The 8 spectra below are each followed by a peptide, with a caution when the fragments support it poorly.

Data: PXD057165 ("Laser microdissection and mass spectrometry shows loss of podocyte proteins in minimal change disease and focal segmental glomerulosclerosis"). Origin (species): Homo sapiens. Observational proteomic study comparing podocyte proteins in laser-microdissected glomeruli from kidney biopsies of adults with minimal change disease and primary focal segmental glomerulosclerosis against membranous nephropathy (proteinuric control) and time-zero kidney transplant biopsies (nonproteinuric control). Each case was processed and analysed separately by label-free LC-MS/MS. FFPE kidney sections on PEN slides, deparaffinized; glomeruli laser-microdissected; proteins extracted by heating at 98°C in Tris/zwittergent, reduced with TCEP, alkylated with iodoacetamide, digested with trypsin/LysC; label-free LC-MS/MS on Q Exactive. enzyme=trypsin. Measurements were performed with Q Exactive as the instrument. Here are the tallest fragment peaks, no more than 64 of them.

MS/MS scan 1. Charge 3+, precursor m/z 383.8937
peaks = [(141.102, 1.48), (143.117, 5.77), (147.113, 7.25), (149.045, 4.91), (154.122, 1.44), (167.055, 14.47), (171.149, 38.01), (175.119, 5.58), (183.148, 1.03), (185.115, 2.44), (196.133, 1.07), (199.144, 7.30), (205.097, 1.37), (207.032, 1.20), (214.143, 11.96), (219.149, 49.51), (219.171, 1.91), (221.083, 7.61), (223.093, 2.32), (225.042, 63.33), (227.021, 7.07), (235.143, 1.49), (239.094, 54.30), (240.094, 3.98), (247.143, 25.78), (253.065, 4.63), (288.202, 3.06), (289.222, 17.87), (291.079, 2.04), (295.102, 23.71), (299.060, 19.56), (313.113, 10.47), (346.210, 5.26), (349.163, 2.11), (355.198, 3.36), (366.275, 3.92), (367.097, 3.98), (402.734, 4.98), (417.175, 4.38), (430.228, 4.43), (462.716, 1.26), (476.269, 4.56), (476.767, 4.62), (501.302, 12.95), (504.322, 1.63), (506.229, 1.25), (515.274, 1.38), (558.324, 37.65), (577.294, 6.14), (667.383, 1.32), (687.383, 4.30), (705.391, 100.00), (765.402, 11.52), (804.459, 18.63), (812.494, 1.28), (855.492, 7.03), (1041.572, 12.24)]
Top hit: VVFVFGPDK[Methyl]K (0.85) or VVFVFGPDKK[Methyl] (0.05)
The site of the modification is ambiguous.
Modified residues: methylation on K9
Measured neutral mass: 1148.659 Da
Explained peaks (top candidate):
mz,ion
147.113,y1
171.149,a2
199.144,b2
289.222,y2
346.210,b3
355.198,int(PDK[Methyl])
402.734,y7++
417.175,int(FGPD)
476.269,y8++
476.767,y8++ iso1
501.302,y4
558.324,y5
687.383,y6-H2O
705.391,y6
804.459,y7

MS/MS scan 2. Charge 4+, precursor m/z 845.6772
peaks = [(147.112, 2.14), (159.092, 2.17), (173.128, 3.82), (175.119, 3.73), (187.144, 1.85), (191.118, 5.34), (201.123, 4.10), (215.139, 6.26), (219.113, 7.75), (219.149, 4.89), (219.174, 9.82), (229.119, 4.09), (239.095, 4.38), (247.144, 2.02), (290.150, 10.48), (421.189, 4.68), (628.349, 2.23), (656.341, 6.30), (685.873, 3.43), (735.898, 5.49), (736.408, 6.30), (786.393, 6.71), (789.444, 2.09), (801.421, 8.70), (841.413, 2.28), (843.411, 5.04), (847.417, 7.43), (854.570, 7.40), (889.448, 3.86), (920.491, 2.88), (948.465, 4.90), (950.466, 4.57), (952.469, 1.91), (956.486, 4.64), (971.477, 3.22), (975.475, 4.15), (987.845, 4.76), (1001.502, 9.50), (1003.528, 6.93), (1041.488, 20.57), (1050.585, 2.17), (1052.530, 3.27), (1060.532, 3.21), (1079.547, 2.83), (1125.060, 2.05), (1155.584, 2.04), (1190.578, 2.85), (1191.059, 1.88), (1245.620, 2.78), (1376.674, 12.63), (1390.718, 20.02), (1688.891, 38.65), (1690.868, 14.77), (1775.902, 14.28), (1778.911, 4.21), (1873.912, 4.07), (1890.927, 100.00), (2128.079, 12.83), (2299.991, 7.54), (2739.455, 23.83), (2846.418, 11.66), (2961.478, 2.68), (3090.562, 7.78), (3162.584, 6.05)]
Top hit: AFAMIIDKLEEDIS[Formyl]SSMTNSTAASRPPVTLR (0.20) or AFAMIIDKLEEDISS[Formyl]SMTNSTAASRPPVTLR (0.10) or AFAMIIDKLEEDISSS[Formyl]MTNSTAASRPPVTLR (0.10)
The site of the modification is ambiguous.
Measured neutral mass: 3378.680 Da
Explained peaks (top candidate):
mz,ion
173.128,int(VT-CO)
175.119,y1
187.144,int(TL-CO)
191.118,a2
201.123,int(VT)
215.139,int(TL)
219.113,b2
229.119,int(ID)
290.150,b3
421.189,b4
628.349,y12++
735.898,y14++
801.421,y15++
841.413,precursor-NH3++++
1245.620,y23++
1376.674,b12
1688.891,y16
1775.902,y17
1873.912,y18-NH3
1890.927,y18
2846.418,y26
3090.562,y28

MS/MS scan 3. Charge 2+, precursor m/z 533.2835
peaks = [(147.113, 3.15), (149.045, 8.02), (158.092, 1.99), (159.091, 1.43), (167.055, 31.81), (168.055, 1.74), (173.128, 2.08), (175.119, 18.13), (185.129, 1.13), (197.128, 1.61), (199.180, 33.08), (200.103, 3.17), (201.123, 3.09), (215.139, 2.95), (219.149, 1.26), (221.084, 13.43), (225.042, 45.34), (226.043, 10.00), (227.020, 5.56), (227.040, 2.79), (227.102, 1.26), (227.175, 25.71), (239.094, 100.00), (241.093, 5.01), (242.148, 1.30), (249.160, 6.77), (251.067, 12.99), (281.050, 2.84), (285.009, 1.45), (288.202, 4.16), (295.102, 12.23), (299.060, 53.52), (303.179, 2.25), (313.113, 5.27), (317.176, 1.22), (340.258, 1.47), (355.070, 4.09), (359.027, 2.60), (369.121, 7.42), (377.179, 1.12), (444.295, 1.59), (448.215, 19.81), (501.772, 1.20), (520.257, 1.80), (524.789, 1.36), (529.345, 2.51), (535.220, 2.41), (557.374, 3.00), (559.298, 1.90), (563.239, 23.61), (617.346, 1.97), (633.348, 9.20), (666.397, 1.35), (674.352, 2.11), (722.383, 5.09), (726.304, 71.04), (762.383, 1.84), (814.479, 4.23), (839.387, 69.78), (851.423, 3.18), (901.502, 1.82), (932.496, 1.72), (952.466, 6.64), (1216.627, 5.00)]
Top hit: LLIYDAS[Formyl]SR (0.45) or LLIYDASS[Formyl]R (0.45)
The site of the modification is ambiguous.
Measured neutral mass: 1064.552 Da
Explained peaks (top candidate):
mz,ion
158.092,y1-NH3
175.119,y1
199.180,a2
227.175,b2
340.258,b3
377.179,y3
448.215,y4
563.239,y5
726.304,y6
839.387,y7
952.466,y8

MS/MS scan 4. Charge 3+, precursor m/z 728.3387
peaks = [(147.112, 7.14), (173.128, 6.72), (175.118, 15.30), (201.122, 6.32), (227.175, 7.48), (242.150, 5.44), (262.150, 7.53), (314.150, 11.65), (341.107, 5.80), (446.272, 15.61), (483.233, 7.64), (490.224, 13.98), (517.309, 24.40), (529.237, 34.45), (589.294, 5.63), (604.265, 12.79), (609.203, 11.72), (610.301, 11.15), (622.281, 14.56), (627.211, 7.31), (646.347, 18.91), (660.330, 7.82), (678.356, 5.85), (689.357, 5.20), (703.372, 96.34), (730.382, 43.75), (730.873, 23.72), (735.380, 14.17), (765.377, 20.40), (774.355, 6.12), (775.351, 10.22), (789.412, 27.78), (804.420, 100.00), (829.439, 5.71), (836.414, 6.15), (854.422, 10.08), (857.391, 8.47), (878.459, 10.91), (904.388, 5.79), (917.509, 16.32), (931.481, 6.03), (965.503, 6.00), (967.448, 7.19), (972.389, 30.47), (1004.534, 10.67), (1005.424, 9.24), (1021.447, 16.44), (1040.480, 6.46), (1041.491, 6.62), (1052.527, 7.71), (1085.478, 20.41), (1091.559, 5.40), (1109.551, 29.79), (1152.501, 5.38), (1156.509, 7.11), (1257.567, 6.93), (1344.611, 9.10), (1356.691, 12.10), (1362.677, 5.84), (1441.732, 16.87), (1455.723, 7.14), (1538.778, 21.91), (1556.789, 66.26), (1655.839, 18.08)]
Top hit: AGS[Phospho]PFSPPPSSSSLTGEAAISR (0.75) or AGSPFS[Phospho]PPPSSSSLTGEAAISR (0.20)
The site of the modification is ambiguous.
Measured neutral mass: 2181.994 Da
Explained peaks (top candidate):
mz,ion
173.128,int(SL-CO)
175.118,y1
201.122,int(SL)
262.150,y2
446.272,y4
517.309,y5
529.237,b6-H3PO4
609.203,b6-H2O
627.211,b6
646.347,y6
703.372,y7
730.382,y15++
804.420,y8
917.509,y9
1004.534,y10
1091.559,y11
1362.677,y14
1441.732,y15-H2O
1538.778,y16-H2O
1556.789,y16

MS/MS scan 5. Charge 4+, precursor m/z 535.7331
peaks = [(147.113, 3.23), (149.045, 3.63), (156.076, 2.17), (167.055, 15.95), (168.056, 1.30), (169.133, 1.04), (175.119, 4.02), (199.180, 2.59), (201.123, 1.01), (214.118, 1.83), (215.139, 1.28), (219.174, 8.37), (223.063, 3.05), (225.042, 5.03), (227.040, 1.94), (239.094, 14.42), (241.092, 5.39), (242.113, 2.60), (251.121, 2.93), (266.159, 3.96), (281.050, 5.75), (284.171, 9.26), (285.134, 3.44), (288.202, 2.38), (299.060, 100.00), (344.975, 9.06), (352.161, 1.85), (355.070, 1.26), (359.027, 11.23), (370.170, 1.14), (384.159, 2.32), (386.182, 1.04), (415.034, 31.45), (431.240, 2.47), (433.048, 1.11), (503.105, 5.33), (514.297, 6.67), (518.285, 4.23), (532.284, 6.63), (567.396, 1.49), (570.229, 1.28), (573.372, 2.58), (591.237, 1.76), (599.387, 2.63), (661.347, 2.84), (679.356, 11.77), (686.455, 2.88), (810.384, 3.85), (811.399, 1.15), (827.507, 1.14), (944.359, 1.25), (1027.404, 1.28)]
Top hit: [Carbamidomethyl]-PSQMEHAMETMMFTFHK (0.70)
Measured neutral mass: 2138.903 Da
Explained peaks:
mz,ion
147.113,y1
214.118,a2
242.113,b2
266.159,y2-H2O
284.171,y2
352.161,b3-H2O
370.170,b3
384.159,b6++
431.240,y3
532.284,y4
591.237,b10-H2O++
661.347,y5-H2O
679.356,y5
810.384,y6

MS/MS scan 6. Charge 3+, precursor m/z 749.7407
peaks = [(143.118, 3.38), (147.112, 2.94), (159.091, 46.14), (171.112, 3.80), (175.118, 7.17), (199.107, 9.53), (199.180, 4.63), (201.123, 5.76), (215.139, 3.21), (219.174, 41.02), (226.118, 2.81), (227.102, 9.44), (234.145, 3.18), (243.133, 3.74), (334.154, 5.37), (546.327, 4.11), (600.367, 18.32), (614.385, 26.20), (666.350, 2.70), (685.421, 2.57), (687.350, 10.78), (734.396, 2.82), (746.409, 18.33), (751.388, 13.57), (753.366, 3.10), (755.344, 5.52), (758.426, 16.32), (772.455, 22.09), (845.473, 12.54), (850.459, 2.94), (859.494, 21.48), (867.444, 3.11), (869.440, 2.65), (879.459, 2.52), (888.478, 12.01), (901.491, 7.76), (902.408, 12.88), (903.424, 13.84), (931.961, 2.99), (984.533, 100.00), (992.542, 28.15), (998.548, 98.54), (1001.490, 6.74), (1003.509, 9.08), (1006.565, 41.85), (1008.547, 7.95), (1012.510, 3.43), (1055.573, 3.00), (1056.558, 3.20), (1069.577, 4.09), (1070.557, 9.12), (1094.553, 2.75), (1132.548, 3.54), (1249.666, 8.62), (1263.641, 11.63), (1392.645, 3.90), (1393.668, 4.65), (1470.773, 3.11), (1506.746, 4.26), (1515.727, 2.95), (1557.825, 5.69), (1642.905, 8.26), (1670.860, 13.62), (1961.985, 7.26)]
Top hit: KEDLVFIFWAPESAPLK[Acetyl]SK (0.65) or KEDLVFIFWAPESAPLKSK[Acetyl] (0.20)
The site of the modification is ambiguous.
Measured neutral mass: 2246.200 Da
Explained peaks (top candidate):
mz,ion
143.118,immonium K(ac)
147.112,y1
159.091,immonium W
234.145,y2
614.385,y5
685.421,y6
772.455,y7
845.473,b7
901.491,y8
992.542,b8
998.548,y9
1069.577,y10
1249.666,b10

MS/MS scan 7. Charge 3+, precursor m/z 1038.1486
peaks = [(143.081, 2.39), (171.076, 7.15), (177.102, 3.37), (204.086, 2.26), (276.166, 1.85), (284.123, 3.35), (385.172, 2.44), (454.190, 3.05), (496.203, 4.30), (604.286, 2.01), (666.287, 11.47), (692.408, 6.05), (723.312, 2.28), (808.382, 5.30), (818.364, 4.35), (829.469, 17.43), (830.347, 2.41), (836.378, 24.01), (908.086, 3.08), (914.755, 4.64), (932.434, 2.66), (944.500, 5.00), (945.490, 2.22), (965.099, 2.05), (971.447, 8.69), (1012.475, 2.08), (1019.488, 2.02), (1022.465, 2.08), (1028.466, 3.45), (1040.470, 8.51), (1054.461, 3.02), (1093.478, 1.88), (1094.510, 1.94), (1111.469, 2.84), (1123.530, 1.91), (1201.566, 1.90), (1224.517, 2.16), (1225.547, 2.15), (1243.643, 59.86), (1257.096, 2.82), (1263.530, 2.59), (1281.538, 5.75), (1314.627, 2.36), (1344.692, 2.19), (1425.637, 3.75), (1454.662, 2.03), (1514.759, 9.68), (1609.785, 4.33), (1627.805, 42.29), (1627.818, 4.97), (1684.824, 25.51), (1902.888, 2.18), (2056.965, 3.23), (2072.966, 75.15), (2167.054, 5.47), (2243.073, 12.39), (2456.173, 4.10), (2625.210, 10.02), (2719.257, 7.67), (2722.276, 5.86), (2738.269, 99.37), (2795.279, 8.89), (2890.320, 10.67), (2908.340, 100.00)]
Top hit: GFP[Oxidation]GP[Oxidation]P[Oxidation]GPDGLP[Oxidation]GSMGP[Oxidation]P[Oxidation]GTP[Oxidation]SVDHGFLVTR (0.55) or GFP[Oxidation]GPP[Oxidation]GP[Oxidation]DGLP[Oxidation]GSMGP[Oxidation]P[Oxidation]GTP[Oxidation]SVDHGFLVTR (0.15)
The site of the modification is ambiguous.
Measured neutral mass: 3111.424 Da
Explained peaks (top candidate):
mz,ion
143.081,int(P[Oxidation]G-CO)
171.076,int(P[Oxidation]G)
177.102,a2
276.166,y2
284.123,int(P[Oxidation]GP[Oxidation])
385.172,int(P[Oxidation]P[Oxidation]GT)
454.190,int(P[Oxidation]GP[Oxidation]P[Oxidation]G)
496.203,int(P[Oxidation]P[Oxidation]GPD)
692.408,y6
829.469,y7
932.434,y28+++
944.500,y8
1012.475,a11
1022.465,b11-H2O
1028.466,y20-NH3++
1040.470,b11
1243.643,y11
1344.692,y12
1454.662,y29++
1514.759,y14
1609.785,y15-H2O
1627.805,y15
1684.824,y16
1902.888,y18
2072.966,y20
2243.073,y22
2625.210,y26
2738.269,y27
2795.279,y28
2890.320,y29-H2O
2908.340,y29

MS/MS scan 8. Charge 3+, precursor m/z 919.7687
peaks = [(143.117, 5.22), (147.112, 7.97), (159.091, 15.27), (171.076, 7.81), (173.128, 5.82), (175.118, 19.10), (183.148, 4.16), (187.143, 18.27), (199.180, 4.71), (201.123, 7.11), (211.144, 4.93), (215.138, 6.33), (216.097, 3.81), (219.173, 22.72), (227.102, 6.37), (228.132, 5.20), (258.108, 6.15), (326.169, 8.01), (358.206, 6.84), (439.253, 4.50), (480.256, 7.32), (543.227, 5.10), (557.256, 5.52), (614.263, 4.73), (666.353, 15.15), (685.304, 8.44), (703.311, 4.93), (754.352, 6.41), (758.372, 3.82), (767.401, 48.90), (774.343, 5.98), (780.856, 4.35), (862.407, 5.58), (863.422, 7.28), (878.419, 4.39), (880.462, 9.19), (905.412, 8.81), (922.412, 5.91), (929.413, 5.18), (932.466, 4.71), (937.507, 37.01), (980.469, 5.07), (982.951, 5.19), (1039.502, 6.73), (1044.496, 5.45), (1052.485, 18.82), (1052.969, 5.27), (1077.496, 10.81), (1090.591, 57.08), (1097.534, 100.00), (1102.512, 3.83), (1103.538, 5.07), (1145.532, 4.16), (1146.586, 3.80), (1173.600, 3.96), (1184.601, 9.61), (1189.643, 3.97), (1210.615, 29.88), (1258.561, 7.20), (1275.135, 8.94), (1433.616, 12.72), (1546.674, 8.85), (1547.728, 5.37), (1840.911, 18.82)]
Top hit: ADQELLM[Oxidation]YSHDNIIC[Carbamidomethyl]GITSVAFSR isolated at M+1 (0.75) or ADQELLM[Oxidation]YSHDN[Deamidated]IIC[Carbamidomethyl]GITSVAFSR (0.10)
Either deamidation, or the instrument picked a heavier isotope.
Measured neutral mass: 2756.284 Da (M+1 peak)
Explained peaks (top candidate):
mz,ion
175.118,y1
480.256,y4
557.256,b5
666.353,y6
767.401,y7
937.507,y9
1097.534,y10
1210.615,y11
1546.674,b13